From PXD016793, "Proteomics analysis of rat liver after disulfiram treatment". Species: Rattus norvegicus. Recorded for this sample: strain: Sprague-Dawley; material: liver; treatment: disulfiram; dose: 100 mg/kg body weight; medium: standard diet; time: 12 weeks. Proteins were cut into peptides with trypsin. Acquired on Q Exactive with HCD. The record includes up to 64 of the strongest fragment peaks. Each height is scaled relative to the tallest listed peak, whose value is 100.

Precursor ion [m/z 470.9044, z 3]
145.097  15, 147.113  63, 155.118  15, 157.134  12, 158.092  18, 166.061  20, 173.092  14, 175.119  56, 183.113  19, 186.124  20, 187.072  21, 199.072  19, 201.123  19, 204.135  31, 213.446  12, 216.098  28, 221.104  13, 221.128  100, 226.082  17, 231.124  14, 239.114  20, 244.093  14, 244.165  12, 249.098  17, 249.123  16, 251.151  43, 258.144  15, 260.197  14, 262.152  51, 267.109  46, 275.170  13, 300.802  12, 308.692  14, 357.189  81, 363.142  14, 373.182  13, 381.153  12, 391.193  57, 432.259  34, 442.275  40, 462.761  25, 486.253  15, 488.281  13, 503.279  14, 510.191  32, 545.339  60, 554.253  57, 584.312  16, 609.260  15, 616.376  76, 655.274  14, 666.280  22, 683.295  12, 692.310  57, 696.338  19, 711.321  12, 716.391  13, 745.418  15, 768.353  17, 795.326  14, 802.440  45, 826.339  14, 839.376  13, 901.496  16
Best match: NEHEVGEAIREK
Conf.: confident
Mods: none | Molecular formula: C58H95N19O22 | Calculated monoisotopic mass: 1409.6899 Da | Share of listed intensity explained: 30% | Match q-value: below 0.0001 | Source protein: Aldo-keto reductase family 1 member D1 (Akr1d1, P31210) | Position in protein: 59-70 | Protein's organism: Rattus norvegicus | Neutral mass: 1409.691 Da | Order not fixed by the main ion series: N1-E2, R10-E11
Interpreted peaks: 147.113 y1; 432.259 y3; 545.339 y4; 616.376 y5; 308.692 y5^2+; 745.418 y6; 802.440 y7; 584.312 y10^2+; 244.093 b2; 381.153 b3; 510.191 b4; 609.260 b5; 666.280 b6; 795.326 b7; 258.144 y2-H2O; 226.082 b2-H2O; 363.142 b3-H2O; 216.098 a2